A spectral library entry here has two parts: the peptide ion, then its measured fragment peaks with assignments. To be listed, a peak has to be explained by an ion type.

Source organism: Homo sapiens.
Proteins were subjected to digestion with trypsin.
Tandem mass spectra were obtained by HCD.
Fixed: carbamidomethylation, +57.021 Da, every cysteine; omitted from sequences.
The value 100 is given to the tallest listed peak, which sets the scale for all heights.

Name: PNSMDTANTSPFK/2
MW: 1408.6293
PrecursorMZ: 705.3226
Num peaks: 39
104.05 11 imm(M)
120.08 16 imm(F)
129.10 47 y1-H2O
130.09 22 y1-NH3
147.11 47 y1
167.08 33 SP-H2O internal
184.11 24 a2
185.09 8 SP internal
189.09 7 TS internal
195.08 9 b2-NH3
202.08 10 NS internal
212.10 100 b2
217.08 9 DT internal
217.13 10 PF-CO internal
245.13 10 PF internal
281.12 12 b3-H2O
287.13 11 TAN internal
294.18 15 y2
299.13 57 b3
373.22 8 y3-H2O
391.23 75 y3
402.18 7 a4
412.16 9 b4-H2O
430.18 8 b4
478.27 33 y4
528.18 10 b5-NH3
545.20 23 b5
579.31 16 y5
693.36 28 y6
696.31 16 precursor-H2O++
696.81 18 precursor-NH3++
764.40 25 y7
865.44 49 y8
980.47 79 y9
1111.51 39 y10
1180.53 10 y11-H2O
1198.54 93 y11
1295.55 15 y12-NH3
1312.58 57 y12
How sure: 0.99